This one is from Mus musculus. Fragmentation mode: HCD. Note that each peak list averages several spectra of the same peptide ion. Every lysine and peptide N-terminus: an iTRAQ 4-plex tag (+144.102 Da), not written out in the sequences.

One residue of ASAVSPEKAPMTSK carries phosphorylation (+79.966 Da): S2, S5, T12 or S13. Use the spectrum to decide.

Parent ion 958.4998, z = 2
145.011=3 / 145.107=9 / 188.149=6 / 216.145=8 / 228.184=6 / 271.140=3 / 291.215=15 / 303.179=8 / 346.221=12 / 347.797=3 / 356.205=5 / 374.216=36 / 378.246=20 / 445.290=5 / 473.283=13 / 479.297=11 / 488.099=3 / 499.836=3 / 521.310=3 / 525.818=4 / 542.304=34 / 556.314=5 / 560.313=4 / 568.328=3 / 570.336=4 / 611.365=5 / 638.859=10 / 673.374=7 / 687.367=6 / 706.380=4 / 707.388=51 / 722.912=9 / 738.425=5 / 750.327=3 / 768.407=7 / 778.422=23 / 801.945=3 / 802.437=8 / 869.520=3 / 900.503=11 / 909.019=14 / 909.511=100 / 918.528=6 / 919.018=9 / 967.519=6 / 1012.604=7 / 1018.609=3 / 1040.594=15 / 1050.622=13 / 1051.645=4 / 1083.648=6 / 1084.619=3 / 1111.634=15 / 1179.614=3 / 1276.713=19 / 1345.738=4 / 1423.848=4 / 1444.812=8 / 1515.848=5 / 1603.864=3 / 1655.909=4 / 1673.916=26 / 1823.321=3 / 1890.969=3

b2 at 303.179, b3 at 374.216 and b4 at 473.283 will fit S5 but will not fit S2. For y5 at 707.388, y6 at 778.422 and y9 at 1276.713, S5 gives a match and placement on T12 gives none. Supporting ion data: y2 at 378.246, y5 at 707.388 and y6 at 778.422. Fit: S5, not S13. Result: site S5, ASAVS(+79.97)PEKAPMTSK.

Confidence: 0.99
What each peak is: y1 at 291.215 | y2 at 378.246 | y3 at 479.297 | y5 at 707.388 | y6 at 778.422 | y7 at 1050.622 | y7++ at 525.818 | y9 at 1276.713 | y9++ at 638.859 | b1 at 216.145 | b2 at 303.179 | b3 at 374.216 | b4 at 473.283 | y10-H3PO4 at 1345.738 | y10-H3PO4++ at 673.374 | y11-H3PO4 at 1444.812 | y11-H3PO4++ at 722.912 | y12-H3PO4 at 1515.848 | y13-H3PO4++ at 801.945 | b3-H2O at 356.205 | b5-H3PO4 at 542.304 | b7-H3PO4 at 768.407 | b8-H3PO4 at 1040.594 | b9-H3PO4 at 1111.634 | b9-H3PO4++ at 556.314 | a1 at 188.149 | a3 at 346.221 | a4 at 445.290 | precursor-H3PO4++ at 909.511 | int. PEKA at 570.336 | cleaved tag at 145.107